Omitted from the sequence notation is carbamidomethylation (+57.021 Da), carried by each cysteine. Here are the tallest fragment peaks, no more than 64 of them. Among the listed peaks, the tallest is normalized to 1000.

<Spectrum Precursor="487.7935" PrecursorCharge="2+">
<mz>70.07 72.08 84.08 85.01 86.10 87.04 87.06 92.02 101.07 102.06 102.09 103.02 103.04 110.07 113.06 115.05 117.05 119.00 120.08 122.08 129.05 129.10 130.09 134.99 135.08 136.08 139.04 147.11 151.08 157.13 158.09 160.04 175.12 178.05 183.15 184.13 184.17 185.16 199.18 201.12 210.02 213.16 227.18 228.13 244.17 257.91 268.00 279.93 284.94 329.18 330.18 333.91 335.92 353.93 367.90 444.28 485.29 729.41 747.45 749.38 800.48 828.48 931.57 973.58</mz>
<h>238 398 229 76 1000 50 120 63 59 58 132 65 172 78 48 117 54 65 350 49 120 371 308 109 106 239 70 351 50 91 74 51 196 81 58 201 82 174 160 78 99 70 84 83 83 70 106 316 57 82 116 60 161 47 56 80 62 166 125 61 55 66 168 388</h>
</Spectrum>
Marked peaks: 147.11 is y1, 747.45 is y6, 115.05 is b1, 228.13 is b2, 329.18 is b3, 485.29 is b4, 729.41 is b6, 828.48 is b7, 129.10 is y1-18, 130.09 is y1-17, 87.06 is a1, 800.48 is a7, 70.07 is immonium P, 72.08 is immonium V, 84.08 is immonium K-17, 86.10 is immonium L/I, 120.08 is immonium F
Proposed peptide: [Carbamyl]-ALTRPFVK
Confidence in the match: 80%
Precursor neutral mass: 973.572 Da

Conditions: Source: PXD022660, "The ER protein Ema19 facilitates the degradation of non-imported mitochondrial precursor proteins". Organisms in this study: Chlamydomonas reinhardtii and Saccharomyces cerevisiae. The sample: material: cell lysate; medium: full medium with 2% glucose; extract: GFP-Trap co-immunoprecipitation, on-bead tryptic digest. The enzyme used for digestion was trypsin. The peptides were measured on Q Exactive HF. Fragment m/z values are singly charged equivalents where a charge could be assigned, and as recorded otherwise.